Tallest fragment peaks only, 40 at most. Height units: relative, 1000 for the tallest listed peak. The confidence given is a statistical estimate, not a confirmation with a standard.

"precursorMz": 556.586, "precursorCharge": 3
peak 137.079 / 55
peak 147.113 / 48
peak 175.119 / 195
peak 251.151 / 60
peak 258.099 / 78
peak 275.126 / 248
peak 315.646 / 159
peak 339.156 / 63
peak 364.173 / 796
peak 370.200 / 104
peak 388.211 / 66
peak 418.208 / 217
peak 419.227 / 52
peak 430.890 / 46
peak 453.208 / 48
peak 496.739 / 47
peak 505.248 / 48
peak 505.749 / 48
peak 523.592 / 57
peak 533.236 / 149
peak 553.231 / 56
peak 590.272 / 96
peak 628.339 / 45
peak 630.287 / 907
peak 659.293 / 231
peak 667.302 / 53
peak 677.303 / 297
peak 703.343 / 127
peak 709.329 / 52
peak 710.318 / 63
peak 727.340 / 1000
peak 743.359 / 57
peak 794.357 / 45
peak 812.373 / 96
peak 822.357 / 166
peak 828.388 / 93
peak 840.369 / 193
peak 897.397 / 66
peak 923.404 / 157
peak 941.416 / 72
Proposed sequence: HHLSDSYTPPDQDR (prob. 99%)
Elemental formula: C70H102N22O26; Monoisotopic mass: 1666.7336 Da; Matched intensity: 86%; Bond coverage: 10 of 13; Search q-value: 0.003; From protein: Hyaluronan and proteoglycan link protein 1 (Hapln1, Q9QUP5); Cleavage: one end was not made by the enzyme
Fragment ions: 175.119 y1; 418.208 y3; 533.236 y4; 630.287 y5; 315.646 y5++; 727.340 y6; 364.173 y6++; 828.388 y7; 275.126 b2; 388.211 b3; 590.272 b5; 677.303 b6; 339.156 b6++; 840.369 b7; 941.416 b8; 709.329 y6-H2O; 710.318 y6-NH3; 370.200 b3-H2O; 659.293 b6-H2O; 822.357 b7-H2O; 923.404 b8-H2O; 812.373 a7; 251.151 internal HL; 453.208 internal HLSD; 553.231 internal PPDQD

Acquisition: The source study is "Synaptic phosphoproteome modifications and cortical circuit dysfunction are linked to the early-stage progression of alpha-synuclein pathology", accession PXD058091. Biological source: Mus musculus. Peptides were produced with trypsin as the protease. Measured on Orbitrap Fusion Lumos (HCD).